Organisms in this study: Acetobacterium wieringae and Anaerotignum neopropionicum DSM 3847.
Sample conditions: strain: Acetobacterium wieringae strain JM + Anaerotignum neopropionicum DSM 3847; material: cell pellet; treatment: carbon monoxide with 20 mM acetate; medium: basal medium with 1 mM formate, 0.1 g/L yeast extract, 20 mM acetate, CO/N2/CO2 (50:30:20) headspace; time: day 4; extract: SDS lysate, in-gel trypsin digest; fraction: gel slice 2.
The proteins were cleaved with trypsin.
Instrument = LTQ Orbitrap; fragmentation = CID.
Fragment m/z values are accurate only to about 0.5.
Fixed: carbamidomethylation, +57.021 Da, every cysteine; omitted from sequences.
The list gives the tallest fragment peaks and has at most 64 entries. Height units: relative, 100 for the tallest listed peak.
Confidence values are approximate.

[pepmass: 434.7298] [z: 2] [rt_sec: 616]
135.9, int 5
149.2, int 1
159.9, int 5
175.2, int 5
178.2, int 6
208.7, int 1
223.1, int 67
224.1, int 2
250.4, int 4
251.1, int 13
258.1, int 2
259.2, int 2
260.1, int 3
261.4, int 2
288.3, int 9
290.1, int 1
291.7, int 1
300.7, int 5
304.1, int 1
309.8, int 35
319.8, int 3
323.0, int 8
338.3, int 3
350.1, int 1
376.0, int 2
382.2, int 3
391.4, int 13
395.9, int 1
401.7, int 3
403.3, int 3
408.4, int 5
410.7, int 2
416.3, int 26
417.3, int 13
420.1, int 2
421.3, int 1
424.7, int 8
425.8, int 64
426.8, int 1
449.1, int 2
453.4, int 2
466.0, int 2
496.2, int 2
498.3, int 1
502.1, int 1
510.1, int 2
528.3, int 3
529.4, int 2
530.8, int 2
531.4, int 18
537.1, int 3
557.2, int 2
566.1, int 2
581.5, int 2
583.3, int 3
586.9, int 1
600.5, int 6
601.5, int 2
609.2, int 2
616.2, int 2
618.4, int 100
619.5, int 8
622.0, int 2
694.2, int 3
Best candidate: SYSVEKR
Assignment confidence: 95%
Modifications: none; Formula: C37H61N11O13; Theoretical neutral mass: 867.4450 Da; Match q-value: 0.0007; Source protein: Stage 0 sporulation protein A homolog (cph2_4, A0A136WB84); Location: 215-221; Species: Anaerotignum neopropionicum; Neutral mass: 867.445 Da
Explained peaks: 175.2 is y1, 531.4 is y4, 618.4 is y5, 309.8 is y5(2+), 391.4 is y6(2+), 251.1 is b2, 338.3 is b3, 694.2 is b6, 600.5 is y5-H2O, 223.1 is a2, 425.8 is parent-H2O(2+), 601.5 is y5-H2O iso1, 619.5 is y5 iso1